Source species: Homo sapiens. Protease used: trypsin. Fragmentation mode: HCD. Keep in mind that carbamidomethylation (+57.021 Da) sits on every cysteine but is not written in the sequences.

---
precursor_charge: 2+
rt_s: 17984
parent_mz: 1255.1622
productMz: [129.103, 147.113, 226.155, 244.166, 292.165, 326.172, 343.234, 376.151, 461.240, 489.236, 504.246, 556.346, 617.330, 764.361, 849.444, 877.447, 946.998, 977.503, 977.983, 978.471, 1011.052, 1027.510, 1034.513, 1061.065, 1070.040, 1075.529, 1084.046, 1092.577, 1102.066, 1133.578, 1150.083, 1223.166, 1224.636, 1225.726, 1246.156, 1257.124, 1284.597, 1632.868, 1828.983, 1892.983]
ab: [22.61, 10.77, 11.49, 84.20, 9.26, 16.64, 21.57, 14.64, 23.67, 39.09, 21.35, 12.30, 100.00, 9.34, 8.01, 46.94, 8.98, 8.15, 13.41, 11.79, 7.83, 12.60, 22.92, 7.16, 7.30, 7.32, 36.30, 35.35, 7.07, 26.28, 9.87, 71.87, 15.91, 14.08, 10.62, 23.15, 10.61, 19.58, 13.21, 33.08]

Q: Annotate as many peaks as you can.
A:
- 147.113: y1
- 244.166: y2
- 343.234: y3
- 556.346: y5
- 1225.726: y12
- 1632.868: y15
- 1892.983: y17
- 946.998: y17 2+
- 1011.052: y18 2+
- 1092.577: y19 2+
- 1150.083: y20 2+
- 326.172: b3
- 489.236: b4
- 617.330: b5
- 877.447: b7
- 1284.597: b10
- 1034.513: b18 2+
- 1084.046: b19 2+
- 1133.578: b20 2+
- 129.103: y1-H2O
- 226.155: y2-H2O
- 1828.983: y17-CH4SO
- 1075.529: b19-NH3 2+
- 461.240: a4
- 1223.166: precursor-CH4SO 2+
- 1246.156: precursor-H2O 2+
- 292.165: internal-YK
- 376.151: internal-PDY
- 504.246: internal-PDYK
- 764.361: internal-PDYKPY

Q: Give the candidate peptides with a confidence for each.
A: LPDYKPYPM[+15.9949]YPATTSLVNVVPK [secure]

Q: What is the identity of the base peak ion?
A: The ion b5 gives the peak at m/z 617.330; it corresponds to the first 5 residues (LPDYK), charge 1+.

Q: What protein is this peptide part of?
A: Cyclin-dependent kinase 5 (CDK5, Q00535), residues 233 to 254.

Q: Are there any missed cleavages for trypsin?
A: No missed sites.